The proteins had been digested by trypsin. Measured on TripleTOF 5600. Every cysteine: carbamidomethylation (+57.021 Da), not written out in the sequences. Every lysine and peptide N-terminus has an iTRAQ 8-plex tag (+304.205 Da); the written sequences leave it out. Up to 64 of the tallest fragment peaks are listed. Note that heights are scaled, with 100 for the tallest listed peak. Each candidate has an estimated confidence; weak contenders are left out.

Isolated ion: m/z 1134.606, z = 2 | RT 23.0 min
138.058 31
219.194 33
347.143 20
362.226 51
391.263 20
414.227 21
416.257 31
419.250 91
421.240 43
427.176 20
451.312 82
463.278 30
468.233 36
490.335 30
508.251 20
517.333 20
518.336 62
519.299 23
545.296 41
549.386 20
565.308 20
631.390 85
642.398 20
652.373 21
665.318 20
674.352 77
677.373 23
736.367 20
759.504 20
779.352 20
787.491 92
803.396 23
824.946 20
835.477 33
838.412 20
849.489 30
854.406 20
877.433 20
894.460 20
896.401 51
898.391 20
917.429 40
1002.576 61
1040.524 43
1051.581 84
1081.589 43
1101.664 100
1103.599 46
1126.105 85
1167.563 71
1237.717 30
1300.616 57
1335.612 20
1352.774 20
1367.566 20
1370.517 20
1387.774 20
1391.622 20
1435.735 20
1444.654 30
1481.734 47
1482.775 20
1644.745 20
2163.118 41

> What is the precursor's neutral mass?
Multiplying (m/z − 1.00728) by 2 gives a neutral mass of 2267.197 Da.

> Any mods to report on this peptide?
No, none to report.

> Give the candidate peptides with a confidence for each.
GGVLGVTNVHLNEEELQR (prob. 0.99)

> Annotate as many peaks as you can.
b9 = 1101.664; b6 = 787.491; b2 = 419.250; p-NH3²⁺ = 1126.105; b4 = 631.390; y5 = 674.352; y9 = 1167.563; b3 = 518.336; b8 = 1002.576; b1 = 362.226; y12 = 1481.734; y4 = 545.296; y7 = 917.429; y3 = 416.257; a3 = 490.335; y6 = 803.396; int(VTNV) = 414.227; a2 = 391.263; a6 = 759.504